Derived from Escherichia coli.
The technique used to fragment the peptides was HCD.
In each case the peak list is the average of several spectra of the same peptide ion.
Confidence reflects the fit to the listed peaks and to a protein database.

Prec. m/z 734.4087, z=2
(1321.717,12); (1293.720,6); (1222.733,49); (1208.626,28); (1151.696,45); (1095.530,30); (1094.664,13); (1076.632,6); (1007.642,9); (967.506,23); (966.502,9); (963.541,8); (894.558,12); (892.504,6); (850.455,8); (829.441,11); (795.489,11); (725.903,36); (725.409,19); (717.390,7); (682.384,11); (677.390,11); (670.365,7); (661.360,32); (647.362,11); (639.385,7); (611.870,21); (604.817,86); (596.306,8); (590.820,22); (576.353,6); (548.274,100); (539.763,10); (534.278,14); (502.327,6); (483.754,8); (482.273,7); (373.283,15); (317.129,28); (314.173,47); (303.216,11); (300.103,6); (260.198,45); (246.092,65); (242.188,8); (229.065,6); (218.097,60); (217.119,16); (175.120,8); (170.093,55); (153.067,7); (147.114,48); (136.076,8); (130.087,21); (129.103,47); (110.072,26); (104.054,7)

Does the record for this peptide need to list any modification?
None.

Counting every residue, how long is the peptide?
13 residues in total.

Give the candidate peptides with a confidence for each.
NMAGSLVRHEIIK (prob. 0.99)

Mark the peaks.
immonium M 104.054
immonium H 110.072
y1-H2O+ 129.103
y1-NH3+ 130.087
y1+ 147.114
a2+ 218.097
b2-NH3+ 229.065
y2-H2O+ 242.188
b2+ 246.092
y2+ 260.198
b3-NH3+ 300.103
b3+ 317.129
y3+ 373.283
b9++ 483.754
y4+ 502.327
b10-NH3++ 539.763
b10++ 548.274
y10++ 576.353
b11-NH3++ 596.306
b11++ 604.817
y11++ 611.870
y5+ 639.385
b12++ 661.360
y12++ 677.390
precursor-H2O++ 725.409
precursor-NH3++ 725.903
y6+ 795.489
b8+ 829.441
y7+ 894.558
b9+ 966.502
y8+ 1007.642
y9+ 1094.664
y10+ 1151.696
b11+ 1208.626
y11+ 1222.733
a12+ 1293.720
b12+ 1321.717

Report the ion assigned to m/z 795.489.
m/z 795.489 represents y6+, namely the last 6 residues (RHEIIK), charge 1+.

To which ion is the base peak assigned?
m/z 548.274 is labelled b10++, which refers to the first 10 residues (NMAGSLVRHE), charge 2+.

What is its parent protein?
Large ribosomal subunit protein bL17 (rplQ, P0AG44), residues 23 to 35.

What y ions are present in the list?
y1, y2, y3, y4, y5, y6, y7, y8, y9, y10, y11 and y12.